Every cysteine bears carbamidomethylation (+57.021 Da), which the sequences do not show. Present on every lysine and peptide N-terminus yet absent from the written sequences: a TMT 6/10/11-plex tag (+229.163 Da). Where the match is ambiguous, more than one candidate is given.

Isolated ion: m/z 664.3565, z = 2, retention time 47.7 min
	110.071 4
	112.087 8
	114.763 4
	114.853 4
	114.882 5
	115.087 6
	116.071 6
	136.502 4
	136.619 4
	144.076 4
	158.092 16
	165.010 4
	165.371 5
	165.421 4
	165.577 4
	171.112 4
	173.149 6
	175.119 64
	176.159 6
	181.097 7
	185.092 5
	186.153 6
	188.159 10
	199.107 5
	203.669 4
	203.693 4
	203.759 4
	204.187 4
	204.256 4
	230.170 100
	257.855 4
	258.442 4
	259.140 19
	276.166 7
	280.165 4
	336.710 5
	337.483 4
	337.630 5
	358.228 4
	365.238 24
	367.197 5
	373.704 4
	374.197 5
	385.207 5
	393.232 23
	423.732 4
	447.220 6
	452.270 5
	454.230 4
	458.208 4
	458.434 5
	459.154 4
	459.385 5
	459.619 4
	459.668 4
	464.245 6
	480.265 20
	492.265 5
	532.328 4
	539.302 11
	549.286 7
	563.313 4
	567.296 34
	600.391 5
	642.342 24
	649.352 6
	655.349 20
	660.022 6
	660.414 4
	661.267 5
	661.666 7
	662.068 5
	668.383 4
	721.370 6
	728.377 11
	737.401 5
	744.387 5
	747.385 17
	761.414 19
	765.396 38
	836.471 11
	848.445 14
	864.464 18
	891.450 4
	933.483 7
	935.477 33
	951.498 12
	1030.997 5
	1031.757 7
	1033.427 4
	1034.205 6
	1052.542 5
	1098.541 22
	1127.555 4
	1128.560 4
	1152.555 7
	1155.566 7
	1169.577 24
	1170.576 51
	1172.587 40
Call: YSSPTVSTTR [very high]
Modifications: only the fixed ones | Error: +0.2 ppm | Backbone bonds with an ion: 8 of 9 | Observed mass: 1326.698 Da
Matched peaks:
| m/z | ion |
|---|---|
| 112.087 | immonium R-NH3 |
| 158.092 | y1-NH3 |
| 171.112 | internal PT-CO |
| 175.119 | y1 |
| 181.097 | internal PT-H2O |
| 185.092 | internal SP |
| 199.107 | internal PT |
| 230.170 | tag ion |
| 259.140 | y2-NH3 |
| 276.166 | y2 |
| 365.238 | a1 |
| 385.207 | internal SPTV |
| 393.232 | b1 |
| 447.220 | y4-NH3 |
| 452.270 | a2 |
| 464.245 | y4 |
| 480.265 | b2 |
| 539.302 | a3 |
| 549.286 | b3-H2O |
| 563.313 | y5 |
| 567.296 | b3 |
| 655.349 | precursor-H2O(2+) |
| 737.401 | a5 |
| 744.387 | y7-NH3 |
| 747.385 | b5-H2O |
| 761.414 | y7 |
| 765.396 | b5 |
| 836.471 | a6 |
| 848.445 | y8 |
| 864.464 | b6 |
| 933.483 | b7-H2O |
| 935.477 | y9 |
| 951.498 | b7 |
| 1052.542 | b8 |

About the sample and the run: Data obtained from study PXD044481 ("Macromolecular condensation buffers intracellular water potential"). In terms of species, the sample is from Mus musculus. Sample conditions: material: primary lung fibroblasts; tmt channels: control, hypoosmotic, hyperosmotic, low temperature, high temperature (duplicates) mixed in one run. Proteolysis was carried out with trypsin. Instrument: Q Exactive, HCD.